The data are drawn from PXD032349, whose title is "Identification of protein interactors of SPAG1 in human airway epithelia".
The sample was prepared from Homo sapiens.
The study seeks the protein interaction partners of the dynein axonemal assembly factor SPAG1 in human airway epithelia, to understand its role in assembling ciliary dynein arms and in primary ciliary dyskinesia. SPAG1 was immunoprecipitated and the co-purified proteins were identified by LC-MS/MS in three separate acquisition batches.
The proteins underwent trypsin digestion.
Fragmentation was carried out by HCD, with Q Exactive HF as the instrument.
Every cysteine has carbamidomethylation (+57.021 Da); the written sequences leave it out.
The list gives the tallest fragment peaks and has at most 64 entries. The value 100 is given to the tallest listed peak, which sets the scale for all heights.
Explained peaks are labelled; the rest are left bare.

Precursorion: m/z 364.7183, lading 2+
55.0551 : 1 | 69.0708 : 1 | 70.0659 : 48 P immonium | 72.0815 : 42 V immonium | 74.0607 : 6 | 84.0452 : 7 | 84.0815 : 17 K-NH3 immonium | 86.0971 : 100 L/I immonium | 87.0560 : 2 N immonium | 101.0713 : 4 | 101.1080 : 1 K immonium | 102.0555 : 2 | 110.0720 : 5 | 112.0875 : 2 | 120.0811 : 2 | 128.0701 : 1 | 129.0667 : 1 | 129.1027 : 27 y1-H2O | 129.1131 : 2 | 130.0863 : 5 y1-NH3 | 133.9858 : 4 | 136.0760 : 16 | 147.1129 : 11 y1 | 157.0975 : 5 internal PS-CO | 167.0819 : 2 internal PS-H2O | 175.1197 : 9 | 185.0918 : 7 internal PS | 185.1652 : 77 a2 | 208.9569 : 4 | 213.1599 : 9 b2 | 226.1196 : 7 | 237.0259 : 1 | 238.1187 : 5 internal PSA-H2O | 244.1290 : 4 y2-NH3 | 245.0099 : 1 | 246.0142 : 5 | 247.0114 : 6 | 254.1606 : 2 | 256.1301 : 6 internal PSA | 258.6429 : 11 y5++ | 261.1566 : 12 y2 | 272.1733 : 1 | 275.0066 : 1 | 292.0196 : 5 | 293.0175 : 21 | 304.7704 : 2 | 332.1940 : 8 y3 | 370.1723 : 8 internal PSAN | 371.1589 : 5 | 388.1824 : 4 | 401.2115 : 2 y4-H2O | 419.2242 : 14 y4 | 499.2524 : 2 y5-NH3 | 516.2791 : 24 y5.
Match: VIPSANK
Assignment confidence: firm
Close rivals: n/a
PTMs: none; Elemental formula: C32H57N9O10; Theoretical neutral mass: 727.4228 Da; Intensity explained: 78%; Taxon: Homo sapiens; Precursor neutral mass: 727.422 Da; Residues the ladder does not order: V1-I2